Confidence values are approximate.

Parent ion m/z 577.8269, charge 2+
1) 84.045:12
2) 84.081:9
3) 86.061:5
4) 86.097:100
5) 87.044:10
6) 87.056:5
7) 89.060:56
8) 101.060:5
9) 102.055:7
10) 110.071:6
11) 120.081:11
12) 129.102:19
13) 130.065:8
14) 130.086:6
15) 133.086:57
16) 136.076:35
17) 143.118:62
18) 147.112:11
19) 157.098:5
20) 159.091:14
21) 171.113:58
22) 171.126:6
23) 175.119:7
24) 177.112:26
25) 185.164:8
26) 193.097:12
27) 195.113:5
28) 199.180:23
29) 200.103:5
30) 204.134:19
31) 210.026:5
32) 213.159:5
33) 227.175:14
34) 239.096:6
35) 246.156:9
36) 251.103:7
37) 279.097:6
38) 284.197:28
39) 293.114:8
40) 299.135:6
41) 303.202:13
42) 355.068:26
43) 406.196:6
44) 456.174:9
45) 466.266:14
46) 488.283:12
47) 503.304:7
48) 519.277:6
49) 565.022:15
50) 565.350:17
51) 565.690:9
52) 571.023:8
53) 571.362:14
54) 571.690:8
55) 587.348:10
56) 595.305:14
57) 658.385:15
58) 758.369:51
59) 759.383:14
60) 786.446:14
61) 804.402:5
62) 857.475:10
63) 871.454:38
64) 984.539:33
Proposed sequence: AVLLYEYVGK (99%)
Modified residues: none; Theoretical neutral mass: 1153.6383 Da; Error: +0.8 ppm; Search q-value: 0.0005; Order taken from the database: A1-V2
Fragment assignments: 84.045 -> imm. E-H2O, 84.081 -> imm. K-NH3, 86.097 -> imm. L/I, 102.055 -> imm. E, 129.102 -> y1-H2O, 130.086 -> y1-NH3, 136.076 -> imm. Y, 143.118 -> a2, 147.112 -> y1, 157.098 -> int VG, 171.113 -> b2, 185.164 -> int VL-CO, 199.180 -> int LL-CO, 204.134 -> y2, 213.159 -> int VL, 227.175 -> int LL, 284.197 -> b3, 293.114 -> int YE, 303.202 -> y3, 406.196 -> int LYE, 456.174 -> int YEY, 466.266 -> y4, 519.277 -> int LLYE, 595.305 -> y5, 758.369 -> y6, 871.454 -> y7, 984.539 -> y8

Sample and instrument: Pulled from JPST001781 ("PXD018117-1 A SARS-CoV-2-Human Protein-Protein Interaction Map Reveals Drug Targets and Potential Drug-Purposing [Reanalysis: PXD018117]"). The protease here was trypsin. Instrument of acquisition: Q Exactive Plus.